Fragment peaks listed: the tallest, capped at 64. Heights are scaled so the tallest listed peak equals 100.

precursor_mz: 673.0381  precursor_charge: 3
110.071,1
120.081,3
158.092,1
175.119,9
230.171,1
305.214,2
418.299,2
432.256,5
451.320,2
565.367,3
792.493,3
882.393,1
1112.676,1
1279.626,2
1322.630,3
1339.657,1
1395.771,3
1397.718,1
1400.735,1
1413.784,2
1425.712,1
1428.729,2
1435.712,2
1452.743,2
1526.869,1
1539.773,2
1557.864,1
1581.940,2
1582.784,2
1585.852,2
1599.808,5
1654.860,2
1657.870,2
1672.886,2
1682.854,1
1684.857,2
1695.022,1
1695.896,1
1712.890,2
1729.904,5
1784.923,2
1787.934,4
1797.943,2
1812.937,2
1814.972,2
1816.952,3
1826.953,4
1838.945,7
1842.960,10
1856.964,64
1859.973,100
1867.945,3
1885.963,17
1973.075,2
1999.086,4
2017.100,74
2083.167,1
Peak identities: 2017.100 [prec+], 175.119 [y1+], 432.256 [y4+], 1599.808 [y15+], 1729.904 [b14+], 1322.630 [y13-NH3+], 792.493 [b5+], 120.081 [Imm-F], 565.367 [b2+], 1585.852 [b12+], 1712.890 [b14-NH3+], 418.299 [b1+], 1582.784 [y15-NH3+], 1435.712 [y14-NH3+], 1672.886 [b13+], 1654.860 [b13-H2O+], 305.214 [whole tag], 1452.743 [y14+], 1339.657 [y13+], 158.092 [y1-NH3+], 882.393 [y8-NH3+], 1557.864 [a12+]
Candidate: [TMTpro]-LFIGGLNVQTSESGLR + a sodium ion in place of a proton (+21.982 Da) (site open)
Match confidence: good
Protein: Heterogeneous nuclear ribonucleoprotein A0 (Hnrnpa0, A0ABK0LU98)
Protein positions: 9-24
Taxon: Rattus norvegicus

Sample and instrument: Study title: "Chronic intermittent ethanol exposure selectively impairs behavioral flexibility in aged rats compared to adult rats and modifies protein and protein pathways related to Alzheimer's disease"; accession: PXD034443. Sample origin: Rattus norvegicus. Sample details: material: hippocampus; time: aged (70 weeks old at start); tmt mix: ethanol gavage and water gavage rats; fraction: 18. Protease used: trypsin. The data come from Q Exactive HF.